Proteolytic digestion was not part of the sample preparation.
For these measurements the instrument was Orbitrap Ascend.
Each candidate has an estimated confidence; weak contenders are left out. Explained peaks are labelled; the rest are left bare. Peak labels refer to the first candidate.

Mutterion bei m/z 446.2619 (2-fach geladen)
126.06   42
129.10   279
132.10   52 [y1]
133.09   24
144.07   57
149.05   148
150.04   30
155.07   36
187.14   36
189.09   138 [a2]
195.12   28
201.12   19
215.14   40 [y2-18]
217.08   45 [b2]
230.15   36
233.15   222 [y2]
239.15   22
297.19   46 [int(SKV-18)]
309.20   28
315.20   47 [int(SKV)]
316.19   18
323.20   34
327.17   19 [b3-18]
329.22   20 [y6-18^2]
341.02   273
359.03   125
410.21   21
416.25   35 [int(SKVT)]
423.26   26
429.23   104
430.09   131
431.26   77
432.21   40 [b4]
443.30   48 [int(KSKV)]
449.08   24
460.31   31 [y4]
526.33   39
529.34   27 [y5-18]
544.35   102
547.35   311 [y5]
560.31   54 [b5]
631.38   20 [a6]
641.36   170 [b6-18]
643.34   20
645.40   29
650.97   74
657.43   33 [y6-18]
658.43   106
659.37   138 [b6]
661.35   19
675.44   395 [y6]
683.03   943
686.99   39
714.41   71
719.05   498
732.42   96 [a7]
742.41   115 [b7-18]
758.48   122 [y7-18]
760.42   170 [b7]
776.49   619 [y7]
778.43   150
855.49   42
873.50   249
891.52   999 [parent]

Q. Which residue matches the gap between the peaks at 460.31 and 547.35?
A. The gap equals 87.04 and corresponds to serine (S), which has a residue mass of 87.03.

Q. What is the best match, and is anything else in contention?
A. DTKSKVTL (99%)

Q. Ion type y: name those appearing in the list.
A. y1, y2, y4, y5, y6 and y7.